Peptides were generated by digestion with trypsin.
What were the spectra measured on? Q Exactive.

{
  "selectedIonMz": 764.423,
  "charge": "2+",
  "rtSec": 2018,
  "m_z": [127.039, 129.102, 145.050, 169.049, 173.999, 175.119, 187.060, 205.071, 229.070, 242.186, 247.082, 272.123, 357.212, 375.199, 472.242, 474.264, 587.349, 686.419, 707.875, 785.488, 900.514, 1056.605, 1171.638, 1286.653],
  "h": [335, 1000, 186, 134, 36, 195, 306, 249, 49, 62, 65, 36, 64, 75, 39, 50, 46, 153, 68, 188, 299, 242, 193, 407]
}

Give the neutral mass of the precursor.
It comes to 1526.831 Da, via (m/z − 1.00728) × 2.

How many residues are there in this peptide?
A total of 14 residues.

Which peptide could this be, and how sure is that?
LKDDGVDVVLVAER, probability 0.99

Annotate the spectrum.
* 175.12 = y1
* 242.19 = b2
* 272.12 = internal-DGV
* 357.21 = b3
* 375.20 = y3
* 472.24 = b4
* 474.26 = y4
* 587.35 = y5
* 686.42 = y6
* 707.88 = y13^2
* 785.49 = y7
* 900.51 = y8
* 1056.61 = y10
* 1171.64 = y11
* 1286.65 = y12

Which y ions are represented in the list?
y1, y3, y4, y5, y6, y7, y8, y10, y11, y12 and y13.

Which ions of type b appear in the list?
b2, b3 and b4.

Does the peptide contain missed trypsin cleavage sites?
Count: 1. Location: after K2.

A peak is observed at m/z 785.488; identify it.
m/z 785.488 is due to y7, that is, the last 7 residues (VVLVAER), charge 1+.